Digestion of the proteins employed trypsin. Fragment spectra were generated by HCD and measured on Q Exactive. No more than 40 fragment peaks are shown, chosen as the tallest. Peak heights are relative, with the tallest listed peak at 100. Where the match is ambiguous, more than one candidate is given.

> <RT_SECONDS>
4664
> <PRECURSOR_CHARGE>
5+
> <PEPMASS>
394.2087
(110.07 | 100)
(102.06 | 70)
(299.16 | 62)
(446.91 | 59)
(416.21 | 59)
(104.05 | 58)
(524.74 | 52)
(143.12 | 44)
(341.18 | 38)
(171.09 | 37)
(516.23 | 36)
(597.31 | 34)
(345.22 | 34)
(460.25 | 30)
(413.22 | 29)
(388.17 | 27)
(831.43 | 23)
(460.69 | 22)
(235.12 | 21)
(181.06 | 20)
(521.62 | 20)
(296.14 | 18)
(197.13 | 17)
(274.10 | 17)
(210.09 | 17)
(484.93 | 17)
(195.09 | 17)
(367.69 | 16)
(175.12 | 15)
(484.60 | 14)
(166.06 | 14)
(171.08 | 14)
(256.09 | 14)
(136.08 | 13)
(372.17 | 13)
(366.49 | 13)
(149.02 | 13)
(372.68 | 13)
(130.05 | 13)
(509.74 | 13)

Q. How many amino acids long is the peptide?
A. 18 residues in total.

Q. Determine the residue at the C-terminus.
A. R = arginine.

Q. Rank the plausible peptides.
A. ESGIELTGHLVPHHDGLR
Confidence in the match: 0.99
Next best: nothing close

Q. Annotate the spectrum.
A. a1 = 102.06, H immonium = 110.07, y1 = 175.12, int. GH = 195.09, int. VP = 197.13, int. PH = 235.12, b3-18 = 256.09, b3 = 274.10, int. TGH = 296.14, y5^2+ = 299.16, y3 = 345.22, y6^2+ = 367.69, y11^3+ = 413.22, y7^2+ = 416.21, y12^3+ = 446.91, y4 = 460.25, y13^3+ = 484.60, y13^3+ M+1 = 484.93, b5 = 516.23, y5 = 597.31, y7 = 831.43